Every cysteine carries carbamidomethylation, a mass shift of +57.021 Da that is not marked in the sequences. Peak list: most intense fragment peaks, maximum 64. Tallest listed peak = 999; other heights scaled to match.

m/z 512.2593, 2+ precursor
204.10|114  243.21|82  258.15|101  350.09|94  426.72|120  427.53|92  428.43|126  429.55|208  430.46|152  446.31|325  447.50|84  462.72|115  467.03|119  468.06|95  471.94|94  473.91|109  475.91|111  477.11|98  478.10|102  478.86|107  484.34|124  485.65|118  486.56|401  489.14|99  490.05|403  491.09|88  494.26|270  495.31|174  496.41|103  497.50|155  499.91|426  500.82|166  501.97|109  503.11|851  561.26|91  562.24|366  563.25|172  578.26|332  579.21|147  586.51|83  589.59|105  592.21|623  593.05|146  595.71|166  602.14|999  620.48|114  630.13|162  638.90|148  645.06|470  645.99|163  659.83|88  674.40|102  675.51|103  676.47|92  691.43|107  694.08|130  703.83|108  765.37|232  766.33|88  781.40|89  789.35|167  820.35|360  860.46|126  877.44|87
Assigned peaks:
  204.10 y2 +GK
  446.31 y4 +LE
  561.26 y5 +D
  674.40 y6 +I
  789.35 y7 +D
  860.46 y8 +A
  350.09 b3 +(+26.02)-HAD
  578.26 b5 +ID
  691.43 b6 +L
  820.35 b7 +E
  877.44 b8 +G
  503.11 precursor-H2O^2
  447.50 y4 13C
  579.21 b5 13C
Candidates:
#1 (+26.02)-HADIDLEGK - 0.85
Calculated monoisotopic mass: 1022.5033 Da | Matched intensity: 25% | Taxon: Staphylococcus aureus | Precursor neutral mass: 1022.504 Da

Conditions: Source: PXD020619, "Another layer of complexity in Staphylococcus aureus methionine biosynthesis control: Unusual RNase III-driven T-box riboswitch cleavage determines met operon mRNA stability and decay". The biological material was derived from Staphylococcus aureus subsp. aureus str. Newman. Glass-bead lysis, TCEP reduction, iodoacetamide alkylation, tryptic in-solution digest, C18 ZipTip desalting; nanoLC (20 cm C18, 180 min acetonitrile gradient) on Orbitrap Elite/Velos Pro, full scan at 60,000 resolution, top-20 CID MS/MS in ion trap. The sample: strain: Newman; material: cells; medium: chemically defined medium without methionine; treatment: methionine addition after methionine deprivation; dose: 10 mM methionine; time: 240 min after methionine addition; method: Orbitrap Elite, label-free. Digest: trypsin. Method used for fragmentation: CID. Fragment masses are of low resolution, good to about 0.5 m/z.